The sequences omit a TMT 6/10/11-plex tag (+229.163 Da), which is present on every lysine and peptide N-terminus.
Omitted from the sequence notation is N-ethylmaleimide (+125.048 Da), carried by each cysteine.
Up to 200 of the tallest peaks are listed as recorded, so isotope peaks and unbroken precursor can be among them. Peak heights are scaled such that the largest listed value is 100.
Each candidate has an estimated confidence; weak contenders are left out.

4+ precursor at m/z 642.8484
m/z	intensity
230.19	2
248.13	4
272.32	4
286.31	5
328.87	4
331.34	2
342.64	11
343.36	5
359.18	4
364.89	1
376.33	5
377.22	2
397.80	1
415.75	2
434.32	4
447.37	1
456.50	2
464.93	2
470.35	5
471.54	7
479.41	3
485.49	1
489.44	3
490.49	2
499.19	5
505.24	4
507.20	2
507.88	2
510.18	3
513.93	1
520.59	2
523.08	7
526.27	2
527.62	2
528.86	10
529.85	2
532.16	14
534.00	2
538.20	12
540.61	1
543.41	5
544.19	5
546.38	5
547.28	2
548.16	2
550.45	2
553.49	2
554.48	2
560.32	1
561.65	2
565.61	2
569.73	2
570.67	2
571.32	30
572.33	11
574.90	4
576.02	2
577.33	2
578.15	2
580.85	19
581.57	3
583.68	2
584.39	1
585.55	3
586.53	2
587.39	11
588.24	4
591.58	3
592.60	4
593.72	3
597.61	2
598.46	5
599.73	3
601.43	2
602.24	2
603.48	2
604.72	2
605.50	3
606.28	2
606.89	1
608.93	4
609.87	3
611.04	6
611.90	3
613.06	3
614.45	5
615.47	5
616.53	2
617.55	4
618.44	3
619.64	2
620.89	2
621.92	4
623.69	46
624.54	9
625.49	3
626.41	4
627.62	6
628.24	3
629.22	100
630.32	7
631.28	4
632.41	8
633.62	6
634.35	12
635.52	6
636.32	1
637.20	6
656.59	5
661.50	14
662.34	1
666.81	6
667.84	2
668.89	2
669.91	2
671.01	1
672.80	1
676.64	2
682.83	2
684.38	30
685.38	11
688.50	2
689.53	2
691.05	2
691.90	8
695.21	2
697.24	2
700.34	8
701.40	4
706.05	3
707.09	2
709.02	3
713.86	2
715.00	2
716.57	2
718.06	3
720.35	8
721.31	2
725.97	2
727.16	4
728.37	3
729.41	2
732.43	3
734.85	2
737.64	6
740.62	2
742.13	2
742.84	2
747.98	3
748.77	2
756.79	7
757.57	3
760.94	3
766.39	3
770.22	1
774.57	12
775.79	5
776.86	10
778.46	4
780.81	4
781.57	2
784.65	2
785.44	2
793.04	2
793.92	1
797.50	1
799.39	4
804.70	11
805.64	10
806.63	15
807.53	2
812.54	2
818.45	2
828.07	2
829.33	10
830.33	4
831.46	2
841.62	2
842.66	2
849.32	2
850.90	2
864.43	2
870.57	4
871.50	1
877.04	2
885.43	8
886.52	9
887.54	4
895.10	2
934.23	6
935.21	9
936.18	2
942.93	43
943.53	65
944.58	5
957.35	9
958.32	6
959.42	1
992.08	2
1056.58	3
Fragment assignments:
359.18,y3 +SPR
587.39,y4 +C
700.34,y5 +I
829.33,y6 +E
957.35,y7 +Q
1056.58,y8 +V
528.86,y8^2
942.93,y14^2
629.22,y14^3
434.32,b2 +FG
571.32,b3 +H
684.38,b4 +I
342.64,b4^2
806.63,b11^2
538.20,b11^3
580.85,b12^3 +Q
935.21,b13^2 +E
623.69,b13^3
661.50,b14^3 +I
572.33,b3+i
588.24,y4+i
685.38,b4+i
701.40,y5+i
830.33,y6+i
958.32,y7+i
Top candidate: FGHIPSKGETVQEICSPR [high, 99%]
Molecular formula: C108[13C]8H184N28[15N]2O33S
Calculated mass: 2567.3572 Da
Matched intensity: 40%
Cleavages seen: 9 of 17
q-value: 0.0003
Protein's organism: Mus musculus
Precursor neutral mass: 2567.364 Da

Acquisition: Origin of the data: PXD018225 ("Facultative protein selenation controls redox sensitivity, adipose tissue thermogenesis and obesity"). The sample comes from Mus musculus. The proteins had been digested by trypsin. MS2 spectra: CID, acquired on LTQ Orbitrap Velos. Fragment masses are of low resolution, good to about 0.5 m/z.